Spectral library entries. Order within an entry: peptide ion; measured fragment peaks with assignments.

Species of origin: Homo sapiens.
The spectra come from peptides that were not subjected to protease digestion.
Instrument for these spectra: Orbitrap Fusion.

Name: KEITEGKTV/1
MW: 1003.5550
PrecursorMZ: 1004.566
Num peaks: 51
147.292 4
158.893 4
172.407 4
173.443 89
181.301 5
184.767 4
186.124 33 int(GK)
187.782 4
189.478 5
196.096 4
227.093 4
231.880 5
240.135 10
258.145 10 b2
280.932 6
314.570 6
314.601 13
314.622 11
314.642 7
315.168 6 int(EGK)
335.196 6
335.912 6
353.218 8
371.231 16 b3
380.526 6
404.252 7 y4
416.216 15 int(TEGK)
418.758 10
418.851 7
418.911 9
442.422 7
454.265 9 b4-H2O
472.276 12 b4
477.758 8
533.290 6 y5
542.262 7
579.562 8
583.308 13 b5-H2O
601.322 52 b5
634.343 14 y6
658.343 38 b6
733.947 10
786.438 100 b7
825.454 9
851.463 30
873.750 13
873.880 10
873.983 11
887.482 18 b8
905.498 14
986.554 30 parent-H2O
Confidence: almost certain, 99%

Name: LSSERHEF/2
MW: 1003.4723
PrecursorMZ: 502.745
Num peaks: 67
102.055 4 immonium E
110.071 3 immonium H
120.081 6 immonium F
125.107 1
155.118 2
166.086 4 y1
167.056 4
173.129 9 a2
183.113 1 b2-H2O
201.124 4 b2
231.113 4
239.095 1
267.109 3 int(HE)
277.119 7 y2-H2O
285.144 2
299.062 12
299.141 2
341.218 1
344.977 3
359.029 2
372.667 3
373.185 3 int(SER)
393.680 1 y6-H2O++
396.168 1
415.037 2
432.189 5 y3
441.220 1
460.215 8 int(SSER)
493.216 1
493.737 1 parent-H2O++
510.244 3 int(SERH)
545.306 1 a5
552.252 3 int(ERHE)
569.279 2
571.264 2 y4-NH3
573.300 10 b5
580.249 3
588.290 9 y4
597.275 8
611.290 3
622.259 2
636.384 2
639.286 5
657.296 6
664.380 3
682.366 10 a6
698.323 8
708.307 1
709.292 2
710.359 11 b6
717.332 7 y5
726.318 15
744.328 12
786.353 2 y6-H2O
787.340 3 y6-NH3
804.365 55 y6
811.408 4 a7
839.402 6 b7
855.374 3
856.365 2
857.417 8
861.385 1
873.385 9 y7-H2O
874.374 7 y7-NH3
891.397 100 y7
901.379 3
1004.477 6 parent
Confidence: almost certain, 99%

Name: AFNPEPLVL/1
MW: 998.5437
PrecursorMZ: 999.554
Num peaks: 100
167.082 2
173.436 1
173.446 11
183.149 48
185.165 5
191.118 27 a2
195.077 9
199.108 14
211.144 100
212.103 22
213.160 7 y2-H2O
219.113 35 b2
227.103 58
231.170 26 y2
262.119 13
264.098 1
279.098 4
282.108 4
282.181 2
282.218 7
288.135 4
290.114 3
294.181 5
298.140 4
303.135 2
305.161 2 a3
306.109 7
306.146 2 int(PEP-H2O)
307.093 9
310.213 77 int(PLV)
317.642 1
322.176 2
323.135 5 int(NPE-H2O)
324.120 14
324.155 24 int(PEP)
333.156 41 b3
341.146 28 int(NPE)
344.256 1 y3
352.115 2
366.953 1
370.139 3
381.249 5
385.189 2
387.166 6
387.202 2
391.234 3
393.250 9
395.157 1
395.304 1
401.218 4
401.255 1
409.245 13
412.183 2
413.183 6 b4-NH3
417.177 3
419.229 7
421.172 2
421.244 3
422.894 2
423.298 4 y4-H2O
430.209 15 b4
437.240 41 int(PEPL)
438.199 1 int(NPEP)
441.307 81 y4
443.193 2
445.208 3
454.162 2
471.187 6
490.304 2
499.183 16
508.313 11
514.229 5
518.296 3
524.210 2
526.265 1
528.317 5
531.255 2 a5
534.255 3
536.308 26 int(PEPLV)
542.225 23 b5-NH3
543.295 2
551.283 4
559.252 8 b5
597.338 2
607.346 3
625.336 1
631.380 5
633.328 1
642.361 3
649.395 9 y6-H2O
650.354 2
667.403 13 y6
688.817 1
709.321 2
734.972 1
752.361 7 b7-NH3
769.386 5 b7
808.388 2
882.296 2
965.960 2
Confidence: almost certain, 99%

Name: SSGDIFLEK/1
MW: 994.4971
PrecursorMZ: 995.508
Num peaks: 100
146.535 2
146.543 3
146.558 8
146.566 4
146.573 1
147.076 3 a2
147.113 15 y1
152.440 1
155.519 1
168.692 1
173.445 9
174.756 2
175.072 15 b2
190.646 1
201.124 9 int(DI-CO)
214.083 7
215.139 3 int(LE-CO)
219.590 1
229.119 1 int(DI)
232.094 2 b3
233.165 22 int(IF-CO)
235.108 2
236.648 1
240.135 12
243.134 11 int(LE)
258.145 32 y2-H2O
260.088 16 int(SGD)
261.160 38 int(IF)
266.745 1
270.145 1
276.156 27 y2
277.120 3
278.672 2
286.140 11 int(GDI)
301.227 2
315.837 2
315.859 3
315.885 2
328.150 2
329.110 21 b4-H2O
329.222 2
345.177 6
347.120 100 b4
348.192 5
355.161 7
373.173 6 int(SGDI)
374.245 8 int(IFL)
376.187 4 int(DIF)
389.240 43 y3
390.204 8 int(FLE)
396.189 2
397.173 6
414.200 10
415.183 19
420.473 3
420.557 2
424.184 11
425.168 3
432.210 48 a5
442.195 31 b5-H2O
449.169 24
458.160 3
460.205 46 b5
474.234 2
476.180 13
494.189 17
500.279 2
502.232 9
518.297 6 y4-H2O
520.241 8
528.267 8
534.255 6
536.309 61 y4
543.258 6
544.234 3
546.293 4
561.269 13
562.253 21
571.251 16
579.279 22 a6
589.262 32 b6-H2O
592.548 2
605.328 2
607.273 45 b6
634.466 2
649.393 25 y5
674.353 3
675.335 7
684.334 4
692.362 7 a7
702.347 8 b7-H2O
718.306 4
720.356 7 b7
736.314 4
821.436 4 y7
877.271 3
877.411 6
877.511 3
918.289 2
977.496 8 parent-H2O
Confidence: almost certain, 99%

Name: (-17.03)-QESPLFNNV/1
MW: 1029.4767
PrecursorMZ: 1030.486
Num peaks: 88
157.097 7
173.436 2
173.446 16
183.149 37
184.072 2
185.092 4
193.660 1
198.076 2
211.144 29
212.067 5
214.119 1 y2-H2O
215.102 4
217.097 3
223.071 1
229.093 6
230.720 1
232.129 11 y2
241.082 1 b2
245.092 2
262.119 14
266.113 3
270.181 9
280.166 2 int(SPL-H2O)
286.832 1
295.093 2
298.176 7 int(SPL)
310.104 5
310.333 1
312.119 7
313.798 1
313.966 2
313.993 1
314.016 2
314.035 2
328.115 6 b3
329.145 6
330.218 4
342.201 1
346.172 2 y3
358.211 12 int(PLF)
359.135 7
360.119 3
376.162 9 int(FNN)
377.145 19
379.161 24
389.665 1
395.156 21
397.172 52 a4
407.157 56 b4-H2O
413.184 8
417.250 2
418.010 3
418.050 3
425.167 100 b4
427.235 5
431.192 13
458.203 2
459.185 4
471.270 2
472.255 16 int(PLFN)
475.232 3 y4-H2O
476.213 6 y4-NH3
490.275 2
492.245 10
497.279 2
510.256 59 a5
520.241 6 b5-H2O
538.251 36 b5
541.278 2
558.304 2
559.286 2
569.273 12
570.258 5
586.300 8 int(PLFNN)
587.283 18
614.709 2
640.344 3
641.331 4
655.803 2
678.256 2
685.321 7 b6
686.352 11 y6-NH3
703.380 13 y6
704.544 2
798.375 5
816.902 2
872.158 2
872.262 3
Confidence: almost certain, 99%

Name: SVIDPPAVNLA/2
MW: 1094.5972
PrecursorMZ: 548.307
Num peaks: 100
110.071 5
114.091 5
120.081 14
126.055 2
129.102 8
136.076 9
141.066 3
141.102 3
143.118 3 int(AV-CO)
155.118 3
159.077 6
159.113 100 a2
166.086 11
167.082 4
169.097 14 b2-H2O
171.113 2 int(AV)
173.437 2
173.447 7
183.113 7
185.092 4 int(DP-CO)
187.071 10
187.108 56 b2
195.113 9 int(PP)
200.140 25 int(NL-CO)
201.124 5 int(ID-CO)
203.139 16 y2
212.140 5
213.087 6 int(DP)
214.119 13 int(VN)
215.103 8
228.135 11 int(NL)
229.118 5 int(ID)
230.078 2
240.135 2
266.150 39 int(PPA)
268.166 8 int(PAV)
282.181 6 b3-H2O
292.129 2
300.155 8 y3-NH3
300.193 6 b3
305.166 2
310.141 7 int(DPP)
314.171 4
316.897 3
316.921 3
316.945 2
327.202 2 int(VNL)
337.188 8
337.224 15
350.135 8
353.181 2
353.218 3
365.218 43 int(PPAV)
369.211 2
381.178 26 int(DPPA)
382.209 12 int(PAVN)
382.246 5
415.219 6 b4
420.246 2
421.917 3
421.953 3
434.239 11
450.272 2
451.267 9
452.250 9
462.235 28
467.298 3
479.262 81 int(PPAVN)
480.242 15
494.261 11 b5-H2O
495.293 8 int(PAVNL)
512.271 10 b5
516.523 2
533.310 2
564.352 14
565.346 7
567.316 11 y6-NH3
575.321 3
584.342 7 y6
592.346 24 int(PPAVNL)
593.332 18
594.290 12
609.322 5 b6
648.335 3
662.349 10 b7-H2O
664.364 23 y7-NH3
680.362 58 b7
681.394 58 y7
707.373 38
753.541 2
761.422 3 b8-H2O
779.430 63 b8
780.382 3
792.450 3
820.453 8
869.445 8
875.461 2 b9-H2O
876.443 3 b9-NH3
880.340 3
893.474 57 b9
Confidence: almost certain, 99%